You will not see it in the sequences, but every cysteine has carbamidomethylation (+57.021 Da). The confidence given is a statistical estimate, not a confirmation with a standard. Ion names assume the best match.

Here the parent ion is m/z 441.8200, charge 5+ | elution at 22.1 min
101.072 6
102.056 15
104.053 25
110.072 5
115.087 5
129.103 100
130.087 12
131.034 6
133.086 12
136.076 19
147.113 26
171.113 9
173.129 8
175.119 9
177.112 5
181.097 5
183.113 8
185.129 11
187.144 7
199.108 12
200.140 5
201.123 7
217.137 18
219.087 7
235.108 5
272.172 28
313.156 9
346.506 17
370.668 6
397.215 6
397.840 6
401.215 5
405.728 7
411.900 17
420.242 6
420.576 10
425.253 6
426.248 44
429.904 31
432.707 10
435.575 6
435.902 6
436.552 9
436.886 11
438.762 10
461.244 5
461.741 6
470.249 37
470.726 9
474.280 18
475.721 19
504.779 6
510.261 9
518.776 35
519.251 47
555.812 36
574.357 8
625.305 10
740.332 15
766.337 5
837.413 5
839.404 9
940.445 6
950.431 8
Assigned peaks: Imm-Q at 101.07 | Imm-E at 102.06 | Imm-M at 104.05 | Imm-H at 110.07 | y_1 at 175.12 | b_2-NH3 at 183.11 | b_2 at 200.14 | y_2 at 272.17 | y_5^2 at 313.16 | y_9^3 at 346.51 | y_6^2 at 370.67 | b_8-NH3^2 at 397.22 | y_3 at 401.22 | b_8^2 at 405.73 | b_5 at 425.25 | b_9-H2O^2 at 461.24 | b_9-NH3^2 at 461.74 | b_9^2 at 470.25 | y_8^2 at 470.73 | b_10-NH3^2 at 510.26 | b_10^2 at 518.78 | y_9^2 at 519.25 | y_5 at 625.31 | y_6 at 740.33 | y_7 at 839.40 | y_8 at 940.45
Peptide: KAGPAKEQEPMPTVDSHEPR via the M+1 peak (confidence 0.90)
Formula: C93H150N28O32S; Share of listed intensity explained: 39%; Backbone bonds with an ion: 13 of 19; Protein: Jupiter microtubule associated homolog 2 (JPT2, Q9H910); Position in protein: 147-166; Order not shown by the fragments: K1-A2, G3-A5, K6-Q8, S16-H17

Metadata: The sample analysed here came from Homo sapiens. Sample details: strain: K562; material: cytoplasmic fraction; extract: total protein; method: nanoLC-MS/MS Q Exactive Plus, data-dependent. Peptides were produced with trypsin as the protease. Which fragmentation method? HCD.